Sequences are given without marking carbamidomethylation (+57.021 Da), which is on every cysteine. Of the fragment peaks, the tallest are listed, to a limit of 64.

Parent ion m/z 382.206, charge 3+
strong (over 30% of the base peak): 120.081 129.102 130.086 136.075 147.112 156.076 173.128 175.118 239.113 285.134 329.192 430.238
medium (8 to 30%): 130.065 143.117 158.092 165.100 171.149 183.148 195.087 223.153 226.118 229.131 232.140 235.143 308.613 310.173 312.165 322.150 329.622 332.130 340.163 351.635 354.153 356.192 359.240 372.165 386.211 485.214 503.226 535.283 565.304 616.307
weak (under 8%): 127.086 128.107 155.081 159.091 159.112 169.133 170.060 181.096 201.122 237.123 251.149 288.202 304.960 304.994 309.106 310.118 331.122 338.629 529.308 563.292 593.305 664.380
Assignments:
y1	175.118
y2	232.140
y3	329.192
y3²⁺	165.100
y4	430.238
y5	529.308
b2	239.113
b3	340.163
b4	503.226
b5	616.307
y1-NH3	158.092
b3-H2O	322.150
b4-H2O	485.214
a3	312.165
int PG-CO	127.086
int PG	155.081
int VT-CO	173.128
int VT	201.122
imm Y	136.075
Sequence: THTYIVTPGR (prob. 99%)
Molecular formula: C51H81N15O15
Bond coverage: 8 of 9
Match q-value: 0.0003
Protein: RNA-binding protein MEX3D (Mex3d, Q3UE17)
Species: Mus musculus
Residues the ladder does not order: T1-H2

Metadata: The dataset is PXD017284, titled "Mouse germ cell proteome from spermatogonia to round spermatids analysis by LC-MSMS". The biological material was derived from Mus musculus. Sample details: material: male germ cells; fraction: fraction 4. Proteolysis: trypsin. How were the spectra acquired? On Q Exactive HF, using HCD.